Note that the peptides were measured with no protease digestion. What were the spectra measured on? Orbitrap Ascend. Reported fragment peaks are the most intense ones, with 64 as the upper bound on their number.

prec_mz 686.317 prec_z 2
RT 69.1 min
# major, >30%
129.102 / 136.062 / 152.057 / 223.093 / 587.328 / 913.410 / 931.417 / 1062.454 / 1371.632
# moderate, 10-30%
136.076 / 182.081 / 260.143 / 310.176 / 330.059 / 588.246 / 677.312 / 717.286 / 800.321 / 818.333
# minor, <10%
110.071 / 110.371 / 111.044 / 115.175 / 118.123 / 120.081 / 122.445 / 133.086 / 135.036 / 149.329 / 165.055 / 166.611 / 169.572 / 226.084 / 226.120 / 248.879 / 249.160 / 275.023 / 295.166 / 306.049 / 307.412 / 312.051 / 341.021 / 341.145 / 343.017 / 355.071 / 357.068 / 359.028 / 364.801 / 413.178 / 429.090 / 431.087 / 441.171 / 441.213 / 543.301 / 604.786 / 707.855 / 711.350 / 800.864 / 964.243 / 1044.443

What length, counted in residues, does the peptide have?
The peptide has 11 residues.

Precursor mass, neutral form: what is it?
1370.619 Da; that is (m/z − 1.00728) times 2.

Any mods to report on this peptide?
None to report.

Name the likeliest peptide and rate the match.
TSDHFETIMKY (99%)

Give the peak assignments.
y1 182.081
y2 310.176
y3 441.213
b4 441.171
b5 588.246
b6 717.286
b7 818.333
b8 931.417
b9 1062.454
b7-H2O 800.321
b8-H2O 913.410
b9-H2O 1044.443
a4 413.178
precursor-H2O++ 677.312
precursor 1371.632
H immonium 110.071
F immonium 120.081
Y immonium 136.076

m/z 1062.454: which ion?
For m/z 1062.454, the assignment is b9: the first 9 residues (TSDHFETIM), charge 1+.